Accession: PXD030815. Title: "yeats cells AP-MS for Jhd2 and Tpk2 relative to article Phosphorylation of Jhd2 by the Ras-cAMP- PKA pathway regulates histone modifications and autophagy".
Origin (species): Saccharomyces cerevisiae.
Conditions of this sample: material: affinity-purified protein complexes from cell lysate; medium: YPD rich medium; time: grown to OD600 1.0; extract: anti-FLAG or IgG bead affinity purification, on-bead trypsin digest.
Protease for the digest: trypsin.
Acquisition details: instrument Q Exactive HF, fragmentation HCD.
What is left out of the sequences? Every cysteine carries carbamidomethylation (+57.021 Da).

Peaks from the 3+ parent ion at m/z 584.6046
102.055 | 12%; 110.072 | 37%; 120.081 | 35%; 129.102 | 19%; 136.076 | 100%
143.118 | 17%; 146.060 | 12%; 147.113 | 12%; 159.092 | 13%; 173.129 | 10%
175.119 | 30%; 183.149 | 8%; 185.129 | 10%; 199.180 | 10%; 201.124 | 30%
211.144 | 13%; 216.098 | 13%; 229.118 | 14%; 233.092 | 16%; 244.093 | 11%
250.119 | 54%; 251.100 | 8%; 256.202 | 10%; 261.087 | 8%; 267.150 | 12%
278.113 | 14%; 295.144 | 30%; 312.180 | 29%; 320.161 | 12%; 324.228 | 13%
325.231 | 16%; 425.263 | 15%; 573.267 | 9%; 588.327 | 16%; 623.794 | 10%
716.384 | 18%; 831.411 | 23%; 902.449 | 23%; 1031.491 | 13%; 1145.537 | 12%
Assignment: NYDLTNEADQYLHR (0.99)
Modified residues: none
Cleavages seen: 11 of 13
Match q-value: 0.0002
Taxon: Saccharomyces cerevisiae
Specificity: one end was not made by the enzyme
Fragment annotation:
ion	m/z
imm. E	102.06
imm. H	110.07
imm. Y	136.08
y1	175.12
int. DL-CO	201.12
int. TN	216.10
int. DL	229.12
int. NE	244.09
a2	250.12
b2-NH3	261.09
b2	278.11
y2	312.18
y3	425.26
y9++	573.27
y4	588.33
y10++	623.79
y5	716.38
y6	831.41
y7	902.45
y8	1031.49
y9	1145.54